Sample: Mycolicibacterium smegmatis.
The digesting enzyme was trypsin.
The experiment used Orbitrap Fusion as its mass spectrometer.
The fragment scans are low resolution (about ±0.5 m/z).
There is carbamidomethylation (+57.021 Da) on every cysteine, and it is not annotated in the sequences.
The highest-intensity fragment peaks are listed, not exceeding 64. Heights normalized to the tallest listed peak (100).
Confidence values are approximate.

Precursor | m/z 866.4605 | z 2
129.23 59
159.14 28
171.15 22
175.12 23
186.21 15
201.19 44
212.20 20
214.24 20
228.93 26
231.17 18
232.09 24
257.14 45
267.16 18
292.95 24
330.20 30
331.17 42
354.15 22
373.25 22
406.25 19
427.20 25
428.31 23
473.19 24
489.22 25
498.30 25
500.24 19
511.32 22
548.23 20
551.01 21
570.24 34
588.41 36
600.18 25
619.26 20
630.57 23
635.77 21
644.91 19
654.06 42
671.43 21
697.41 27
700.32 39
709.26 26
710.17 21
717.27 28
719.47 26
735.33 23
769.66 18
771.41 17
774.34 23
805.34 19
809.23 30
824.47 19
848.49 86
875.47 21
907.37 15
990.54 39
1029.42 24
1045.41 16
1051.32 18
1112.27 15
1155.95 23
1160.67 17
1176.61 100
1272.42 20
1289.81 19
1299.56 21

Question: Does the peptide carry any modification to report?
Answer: No, none.

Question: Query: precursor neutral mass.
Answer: Taking the proton mass 1.00728 off the m/z and then multiplying by 2 gives 1730.906 Da.

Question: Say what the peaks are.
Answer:
mz,ion
175.12,y1 +R
473.19,y4 +VQA
588.41,y5 +D
824.47,y7 +VH
129.23,b2 +GA
257.14,b3 +Q
427.20,b5 +LG
809.23,b9
570.24,y5-H2O
990.54,b11-NH3

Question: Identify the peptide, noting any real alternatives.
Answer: GAQLGGPDIVVHDVQAR
Estimated probability: 0.99

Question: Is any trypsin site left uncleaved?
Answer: There are none.